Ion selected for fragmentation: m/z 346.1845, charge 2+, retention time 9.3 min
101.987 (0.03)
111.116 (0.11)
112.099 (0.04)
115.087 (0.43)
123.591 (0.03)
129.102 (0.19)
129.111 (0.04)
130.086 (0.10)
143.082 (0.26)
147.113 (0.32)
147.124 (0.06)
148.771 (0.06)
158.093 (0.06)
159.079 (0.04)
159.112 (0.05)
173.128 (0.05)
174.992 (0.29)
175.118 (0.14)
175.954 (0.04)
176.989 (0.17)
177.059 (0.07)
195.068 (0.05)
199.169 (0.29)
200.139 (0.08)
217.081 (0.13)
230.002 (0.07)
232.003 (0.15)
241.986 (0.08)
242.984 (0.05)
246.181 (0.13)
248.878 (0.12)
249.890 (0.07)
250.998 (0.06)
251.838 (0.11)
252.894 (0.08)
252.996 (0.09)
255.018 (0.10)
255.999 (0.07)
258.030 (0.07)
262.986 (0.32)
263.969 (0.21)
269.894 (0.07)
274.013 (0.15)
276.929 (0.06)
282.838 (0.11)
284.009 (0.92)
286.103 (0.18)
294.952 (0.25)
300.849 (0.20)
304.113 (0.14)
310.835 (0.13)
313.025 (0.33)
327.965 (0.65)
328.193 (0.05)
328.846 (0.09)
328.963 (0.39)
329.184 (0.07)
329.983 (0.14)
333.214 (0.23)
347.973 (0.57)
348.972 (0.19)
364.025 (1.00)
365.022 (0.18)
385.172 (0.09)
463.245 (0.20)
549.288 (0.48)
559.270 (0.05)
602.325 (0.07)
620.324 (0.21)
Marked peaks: 115.09 a2, 129.10 y1-18, 130.09 y1-17, 143.08 b2, 147.11 y1, 246.18 y2, 333.21 y3, 549.29 y5, 620.32 y6
Candidates, best first:
1. AASESVK [0.95]
Precursor error: -0.5 ppm; Explained intensity: 19%; Bond coverage: 5 of 6; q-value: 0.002; Protein match: Small ribosomal subunit protein uS2 (rpsB, Q9KPV2); Location: 75-81; Neutral mass: 690.354 Da; Residues the ladder does not order: S3-E4

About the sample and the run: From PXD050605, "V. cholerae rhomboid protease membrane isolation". Sample from Vibrio cholerae O1 biovar El Tor str. N16961. The sample: strain: N16961; material: membrane fraction; fraction: gel band 10. The protease here was trypsin. Spectra from Orbitrap Fusion Lumos.